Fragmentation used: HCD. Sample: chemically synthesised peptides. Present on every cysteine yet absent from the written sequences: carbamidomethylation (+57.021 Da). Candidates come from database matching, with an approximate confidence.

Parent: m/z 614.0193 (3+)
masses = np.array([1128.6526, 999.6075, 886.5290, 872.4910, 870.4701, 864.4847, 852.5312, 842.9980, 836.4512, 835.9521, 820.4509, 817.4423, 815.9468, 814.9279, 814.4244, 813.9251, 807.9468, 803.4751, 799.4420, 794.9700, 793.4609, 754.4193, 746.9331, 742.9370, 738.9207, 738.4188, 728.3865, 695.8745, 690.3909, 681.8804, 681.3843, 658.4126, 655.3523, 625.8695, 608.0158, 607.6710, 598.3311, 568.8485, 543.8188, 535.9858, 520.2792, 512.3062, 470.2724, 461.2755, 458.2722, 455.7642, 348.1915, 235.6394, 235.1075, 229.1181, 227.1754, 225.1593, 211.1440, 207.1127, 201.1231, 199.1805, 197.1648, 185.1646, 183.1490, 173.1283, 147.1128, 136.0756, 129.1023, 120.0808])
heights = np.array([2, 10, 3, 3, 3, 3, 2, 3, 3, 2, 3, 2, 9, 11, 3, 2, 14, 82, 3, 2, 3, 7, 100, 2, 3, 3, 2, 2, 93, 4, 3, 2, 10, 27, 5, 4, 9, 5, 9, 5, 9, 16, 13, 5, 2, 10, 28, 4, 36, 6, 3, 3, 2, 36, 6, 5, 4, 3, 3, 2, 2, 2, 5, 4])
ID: SFLIENLLRVGGAPTPR (confidence 0.99)
Modifications: none | Error: -0.3 ppm | Explained intensity: 78% | Bonds covered: 11 of 16
Fragment matches: 120.0808: immonium F; 199.1805: int. LI-CO; 207.1127: a2; 227.1754: int. LI; 235.1075: b2; 235.6394: y4^2+; 348.1915: b3; 455.7642: y9^2+; 461.2755: b4; 470.2724: y4; 512.3062: y10^2+; 535.9858: y15^3+; 543.8188: b9^2+; 568.8485: y11^2+; 598.3311: y6; 608.0158: precursor-H2O^3+; 625.8695: y12^2+; 655.3523: y7; 681.3843: y13-H2O^2+; 681.8804: y13-NH3^2+; 690.3909: y13^2+; 738.4188: y14-NH3^2+; 738.9207: y14-NH3^2+ isotope; 746.9331: y14^2+; 754.4193: y8; 799.4420: b7-H2O; 803.4751: y15^2+; 817.4423: b7